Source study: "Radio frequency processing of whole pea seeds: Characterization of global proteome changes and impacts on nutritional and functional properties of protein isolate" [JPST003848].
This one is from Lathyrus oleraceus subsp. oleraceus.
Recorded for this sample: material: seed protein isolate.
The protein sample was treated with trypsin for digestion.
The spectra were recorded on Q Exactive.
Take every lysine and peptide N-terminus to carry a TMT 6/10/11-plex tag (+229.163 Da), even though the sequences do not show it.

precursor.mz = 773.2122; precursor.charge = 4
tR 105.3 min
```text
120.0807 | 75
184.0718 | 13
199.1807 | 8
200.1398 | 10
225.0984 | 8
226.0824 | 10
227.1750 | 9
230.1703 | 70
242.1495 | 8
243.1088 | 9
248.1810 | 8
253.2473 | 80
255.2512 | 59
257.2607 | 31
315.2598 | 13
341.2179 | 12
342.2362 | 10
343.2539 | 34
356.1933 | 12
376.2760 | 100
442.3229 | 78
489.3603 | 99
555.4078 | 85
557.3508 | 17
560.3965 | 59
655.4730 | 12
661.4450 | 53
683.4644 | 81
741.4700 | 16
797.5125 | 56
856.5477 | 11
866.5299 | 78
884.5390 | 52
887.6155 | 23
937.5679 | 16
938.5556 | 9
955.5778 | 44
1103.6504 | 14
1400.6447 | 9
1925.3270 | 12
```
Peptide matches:
1) IVLQNSAFSGNFNLQNLLILTAIK	0.99
PTMs: only the fixed ones
Molecular formula: C137[13C]8H239N33[15N]2O38
Calculated monoisotopic mass: 3088.8054 Da
Precursor error: +4.6 ppm
Matched intensity: 80%
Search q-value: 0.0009
Observed mass: 3088.820 Da
Order taken from the database: F8-L18
Peaks accounted for:
y1+ 376.2760
y2+ 489.3603
y3+ 560.3965
y4+ 661.4450
y6+ 887.6155
y18++ 1103.6504
b1+ 343.2539
b2+ 442.3229
b3+ 555.4078
b4+ 683.4644
b5+ 797.5125
b6+ 884.5390
b7+ 955.5778
b6-H2O+ 866.5299
b7-H2O+ 937.5679
b7-NH3+ 938.5556
a1+ 315.2598
a4+ 655.4730
a6+ 856.5477
int LL-CO 199.1807
int LL 227.1750
int LQ 242.1495
int QN 243.1088
int VLQ 341.2179
int LQN 356.1933
imm(F) 120.0807
intact tag 230.1703